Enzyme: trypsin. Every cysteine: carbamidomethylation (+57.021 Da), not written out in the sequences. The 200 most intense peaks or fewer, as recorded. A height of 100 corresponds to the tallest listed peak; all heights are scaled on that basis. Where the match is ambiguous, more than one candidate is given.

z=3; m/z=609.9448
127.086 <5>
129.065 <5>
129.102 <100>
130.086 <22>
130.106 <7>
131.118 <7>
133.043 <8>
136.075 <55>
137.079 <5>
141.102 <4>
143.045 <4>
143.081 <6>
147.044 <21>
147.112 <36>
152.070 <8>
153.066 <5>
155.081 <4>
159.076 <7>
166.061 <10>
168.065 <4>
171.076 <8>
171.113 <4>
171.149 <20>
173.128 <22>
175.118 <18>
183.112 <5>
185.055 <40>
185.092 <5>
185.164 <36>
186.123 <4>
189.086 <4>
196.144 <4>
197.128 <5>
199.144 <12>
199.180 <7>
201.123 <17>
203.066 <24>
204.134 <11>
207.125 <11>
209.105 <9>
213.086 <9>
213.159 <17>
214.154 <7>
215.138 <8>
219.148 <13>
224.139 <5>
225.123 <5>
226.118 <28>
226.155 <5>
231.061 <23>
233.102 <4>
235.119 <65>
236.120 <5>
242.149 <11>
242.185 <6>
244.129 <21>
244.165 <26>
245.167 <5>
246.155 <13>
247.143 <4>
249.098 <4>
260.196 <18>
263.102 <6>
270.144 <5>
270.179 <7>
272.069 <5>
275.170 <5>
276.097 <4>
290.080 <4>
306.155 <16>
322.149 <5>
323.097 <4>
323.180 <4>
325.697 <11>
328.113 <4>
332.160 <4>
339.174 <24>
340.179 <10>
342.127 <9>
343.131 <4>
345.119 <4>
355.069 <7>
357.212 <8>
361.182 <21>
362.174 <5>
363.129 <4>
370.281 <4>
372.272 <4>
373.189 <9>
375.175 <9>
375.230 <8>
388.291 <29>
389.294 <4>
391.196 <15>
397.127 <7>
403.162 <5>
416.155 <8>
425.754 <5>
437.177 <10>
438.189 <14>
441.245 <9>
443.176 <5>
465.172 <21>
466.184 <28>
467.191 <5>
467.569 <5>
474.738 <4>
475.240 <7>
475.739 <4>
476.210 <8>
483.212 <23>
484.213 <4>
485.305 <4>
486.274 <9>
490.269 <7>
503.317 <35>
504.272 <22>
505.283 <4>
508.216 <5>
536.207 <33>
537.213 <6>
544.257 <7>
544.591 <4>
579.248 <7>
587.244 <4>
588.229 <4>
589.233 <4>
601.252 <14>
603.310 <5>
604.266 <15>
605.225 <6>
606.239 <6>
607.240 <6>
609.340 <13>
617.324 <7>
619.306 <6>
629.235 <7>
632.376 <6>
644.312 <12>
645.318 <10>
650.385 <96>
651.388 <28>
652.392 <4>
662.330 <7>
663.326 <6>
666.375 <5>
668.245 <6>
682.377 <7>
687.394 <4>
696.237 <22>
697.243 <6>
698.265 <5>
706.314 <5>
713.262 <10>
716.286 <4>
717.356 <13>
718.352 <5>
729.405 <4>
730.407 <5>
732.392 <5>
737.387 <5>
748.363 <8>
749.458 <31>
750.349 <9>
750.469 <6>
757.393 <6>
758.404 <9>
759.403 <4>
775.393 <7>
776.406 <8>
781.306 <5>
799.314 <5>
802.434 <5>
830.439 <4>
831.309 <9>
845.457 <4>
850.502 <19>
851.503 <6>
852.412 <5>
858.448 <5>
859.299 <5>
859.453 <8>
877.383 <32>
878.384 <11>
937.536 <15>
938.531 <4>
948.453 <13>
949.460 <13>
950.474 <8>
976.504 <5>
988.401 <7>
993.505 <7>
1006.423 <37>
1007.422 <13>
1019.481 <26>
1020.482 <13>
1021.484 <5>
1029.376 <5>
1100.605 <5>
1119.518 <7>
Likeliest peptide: DDQ[Deamidated]HACYSTVFDKLK
Est. probability: 0.85
Modifications: deamidation on Q3
Explained intensity: 30%
Bonds covered: 10 of 14
Observed mass: 1826.813 Da
Ion assignments:
| m/z | ion |
|---|---|
| 129.10 | y1-H2O |
| 130.09 | y1-NH3 |
| 130.11 | y1-H2O iso1 |
| 133.04 | immonium C(cam) |
| 136.08 | immonium Y |
| 137.08 | immonium Y iso1 |
| 147.11 | y1 |
| 203.07 | a2 |
| 231.06 | b2 |
| 242.19 | y2-H2O |
| 260.20 | y2 |
| 325.70 | y5^2+ |
| 357.21 | internal DKL |
| 370.28 | y3-H2O |
| 375.23 | y6^2+ |
| 388.29 | y3 |
| 389.29 | y3 iso1 |
| 391.20 | internal FDK |
| 425.75 | y7^2+ |
| 485.31 | y4-H2O |
| 490.27 | internal VFDK |
| 503.32 | y4 |
| 604.27 | precursor-NH3^3+ |
| 632.38 | y5-H2O |
| 650.39 | y5 |
| 651.39 | y5 iso1 |
| 652.39 | y5 iso2 |
| 749.46 | y6 |
| 850.50 | y7 |
| 851.50 | y7 iso1 |
| 937.54 | y8 |
| 938.53 | y8 iso1 |
| 1100.61 | y9 |